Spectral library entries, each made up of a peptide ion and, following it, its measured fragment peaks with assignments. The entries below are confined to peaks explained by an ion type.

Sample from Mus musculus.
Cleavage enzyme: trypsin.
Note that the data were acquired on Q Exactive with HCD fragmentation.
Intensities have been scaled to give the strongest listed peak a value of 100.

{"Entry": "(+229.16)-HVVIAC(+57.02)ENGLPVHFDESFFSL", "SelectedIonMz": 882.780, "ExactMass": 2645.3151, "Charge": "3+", "peak_mz": [110.0716, 120.0810, 132.1019, 133.0430, 201.1234, 207.1127, 217.0970, 219.1338, 230.1701, 232.0754, 235.1075, 257.1393, 283.1862, 285.1345, 290.0804, 334.1877, 339.2341, 339.7285, 366.2027, 367.2287, 375.2472, 400.1616, 404.1230, 438.3032, 461.1431, 466.2973, 529.2052, 537.3717, 565.3657, 596.2781, 605.3158, 650.4539, 678.4497, 725.3255, 749.4863, 909.5171, 1058.5264, 1322.7091], "int": [10, 100, 18, 4, 6, 13, 2, 30, 12, 2, 11, 1, 4, 3, 2, 3, 3, 7, 1, 13, 4, 2, 2, 2, 2, 19, 2, 2, 23, 2, 8, 2, 15, 2, 9, 2, 2, 3], "ann": ["H immonium", "F immonium", "y(1)", "C(cam) immonium", "y(2)-H2O", "internal SF-CO", "internal SF-H2O", "y(2)", "whole tag", "internal AC(+57.02)", "internal SF", "internal HF-CO", "b(3)^2", "internal HF", "internal C(+57.02)E", "internal PVH", "a(1)", "b(4)^2", "y(3)", "b(1)", "b(5)^2", "internal HFD", "internal C(+57.02)EN", "a(2)", "internal C(+57.02)ENG", "b(2)", "internal HFDE", "a(3)", "b(3)", "internal PVHFD", "b(9)^2", "a(4)", "b(4)", "internal PVHFDE", "b(5)", "b(6)", "b(17)-H2O^2", "b(10)"]}
Conf.: 99%

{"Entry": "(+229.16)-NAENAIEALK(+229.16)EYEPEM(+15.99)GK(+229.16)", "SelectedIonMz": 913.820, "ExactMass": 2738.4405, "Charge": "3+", "peak_mz": [136.0757, 230.1701, 316.2180, 344.2126, 376.2753, 387.2554, 415.2499, 431.1599, 433.2974, 516.2965, 516.3332, 544.2925, 658.3347, 701.3773, 729.3727, 742.4288, 756.9417, 806.4280, 821.4628, 842.4556, 871.4691, 892.4875, 902.9954, 903.4976, 967.5164, 971.4993, 1034.5377, 1042.5356, 1155.6241, 1163.5836], "int": [16, 100, 8, 22, 19, 9, 11, 4, 17, 6, 24, 20, 21, 7, 24, 57, 12, 8, 19, 16, 7, 41, 10, 15, 19, 15, 11, 11, 6, 5], "ann": ["Y immonium", "whole tag", "a(1)", "b(1)", "y(1)", "a(2)", "b(2)", "internal PEM(+15.99)G", "y(2)", "a(3)", "y(3)-CH4SO", "b(3)", "b(4)", "a(5)", "b(5)", "y(5)-CH4SO", "b(10)^2", "y(5)", "b(11)^2", "b(6)", "y(6)-CH4SO", "precursor-CH4SO^3", "b(12)^2", "b(12)^2 13C", "b(13)^2", "b(7)", "y(7)-CH4SO", "b(8)", "b(9)", "y(8)-CH4SO"]}
Conf.: 99%